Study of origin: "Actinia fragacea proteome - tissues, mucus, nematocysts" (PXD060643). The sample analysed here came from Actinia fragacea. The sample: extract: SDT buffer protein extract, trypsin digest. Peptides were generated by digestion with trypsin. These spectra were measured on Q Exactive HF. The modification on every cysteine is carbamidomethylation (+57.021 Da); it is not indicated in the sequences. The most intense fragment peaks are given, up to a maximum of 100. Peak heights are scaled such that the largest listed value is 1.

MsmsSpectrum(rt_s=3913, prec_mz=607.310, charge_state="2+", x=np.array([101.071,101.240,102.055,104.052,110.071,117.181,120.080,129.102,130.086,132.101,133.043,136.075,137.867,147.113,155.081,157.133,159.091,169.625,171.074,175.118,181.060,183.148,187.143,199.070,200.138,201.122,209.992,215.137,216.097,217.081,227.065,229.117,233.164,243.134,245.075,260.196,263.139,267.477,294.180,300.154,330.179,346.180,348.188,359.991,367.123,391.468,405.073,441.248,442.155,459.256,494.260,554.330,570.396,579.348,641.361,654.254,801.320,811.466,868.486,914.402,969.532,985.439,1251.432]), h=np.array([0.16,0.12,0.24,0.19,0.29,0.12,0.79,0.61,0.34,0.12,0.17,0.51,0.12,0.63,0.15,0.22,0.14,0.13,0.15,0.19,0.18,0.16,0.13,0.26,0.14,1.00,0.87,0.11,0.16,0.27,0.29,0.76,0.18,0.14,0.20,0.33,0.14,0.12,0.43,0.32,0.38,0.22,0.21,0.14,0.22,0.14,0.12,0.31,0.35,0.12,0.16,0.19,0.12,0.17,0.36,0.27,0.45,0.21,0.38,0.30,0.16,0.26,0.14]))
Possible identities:
1. EDTGGLSLFFK: very high
Molecular formula: C56H84N12O18
Bonds covered: 8 of 10
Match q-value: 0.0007
Protein match: Hemicentin-1-like (LOC116296164, A0A6P8I5H0)
Peptide ends: one end was not made by the enzyme
Peak annotations:
| m/z | ion |
|---|---|
| 147.113 | y1 |
| 294.180 | y2 |
| 441.248 | y3 |
| 554.330 | y4 |
| 641.361 | y5 |
| 811.466 | y7 |
| 868.486 | y8 |
| 969.532 | y9 |
| 245.075 | b2 |
| 129.102 | y1-H2O |
| 130.086 | y1-NH3 |
| 227.065 | b2-H2O |
| 442.155 | b5-H2O |
| 102.055 | a1 |
| 217.081 | a2 |
| 216.097 | int(TGG) |
| 330.179 | int(SLF-H2O) |
| 348.188 | int(SLF) |
| 120.080 | F immonium |